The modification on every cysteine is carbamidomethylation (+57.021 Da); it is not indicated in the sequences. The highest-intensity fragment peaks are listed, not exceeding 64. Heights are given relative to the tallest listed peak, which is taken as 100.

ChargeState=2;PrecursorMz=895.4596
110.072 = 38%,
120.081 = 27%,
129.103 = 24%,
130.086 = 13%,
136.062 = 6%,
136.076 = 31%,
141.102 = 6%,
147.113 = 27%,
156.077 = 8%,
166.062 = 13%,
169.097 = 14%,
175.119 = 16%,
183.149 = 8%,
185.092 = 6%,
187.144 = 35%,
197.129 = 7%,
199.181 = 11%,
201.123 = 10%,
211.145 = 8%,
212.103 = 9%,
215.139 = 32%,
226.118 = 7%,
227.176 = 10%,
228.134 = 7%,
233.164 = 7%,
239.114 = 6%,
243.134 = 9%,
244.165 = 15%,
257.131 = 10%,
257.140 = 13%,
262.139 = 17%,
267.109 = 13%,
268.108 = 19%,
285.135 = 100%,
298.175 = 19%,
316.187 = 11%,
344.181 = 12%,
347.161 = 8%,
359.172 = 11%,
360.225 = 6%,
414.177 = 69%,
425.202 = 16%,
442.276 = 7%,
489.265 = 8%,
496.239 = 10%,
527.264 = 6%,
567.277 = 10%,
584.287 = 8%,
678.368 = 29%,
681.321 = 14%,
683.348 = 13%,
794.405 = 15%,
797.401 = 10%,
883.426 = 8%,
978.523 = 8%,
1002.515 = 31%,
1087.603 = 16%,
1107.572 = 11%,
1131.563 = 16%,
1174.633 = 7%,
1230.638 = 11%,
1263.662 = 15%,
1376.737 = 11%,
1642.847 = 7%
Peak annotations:
147.113	y1 +K
262.139	y2 +D
425.202	y3 +Y
496.239	y4 +A
567.277	y5 +A
681.321	y6 +N
794.405	y7 +L
978.523	y9 +AI
1107.572	y10 +E
1263.662	y12 +GV
1376.737	y13 +L
1642.847	y15 +HE
285.135	b2 +FH
414.177	b3 +E
527.264	b4 +L
584.287	b5 +G
683.348	b6 +V
883.426	b8 +EA
129.103	y1-H2O
130.086	y1-NH3
257.140	a2
199.181	internal IL-CO
215.139	internal EL-CO
227.176	internal IL
228.134	internal LN
239.114	internal HE-CO
243.134	internal EL
267.109	internal HE
110.072	imm. H
120.081	imm. F
136.076	imm. Y
Peptide: FHELGVEAILNAAYDK
Confidence: confident
Chemical formula: C82H124N20O25
Calculated mass: 1788.9046 Da
Cleavages seen: 15 of 15
Measured neutral mass: 1788.905 Da

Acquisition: The study's record names Spodoptera frugiperda and Trichoplusia ni. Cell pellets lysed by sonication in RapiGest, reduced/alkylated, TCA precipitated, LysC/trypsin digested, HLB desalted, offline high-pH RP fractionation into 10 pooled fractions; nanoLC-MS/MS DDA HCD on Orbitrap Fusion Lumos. Conditions of this sample: strain: Sf21; material: cells; extract: tryptic peptides, high pH reversed-phase prefractionated; method: MaxQuant Andromeda peak list, HCD FTMS. Proteins were cut into peptides with trypsin. Fragment m/z values are singly charged equivalents where a charge could be assigned, and as recorded otherwise.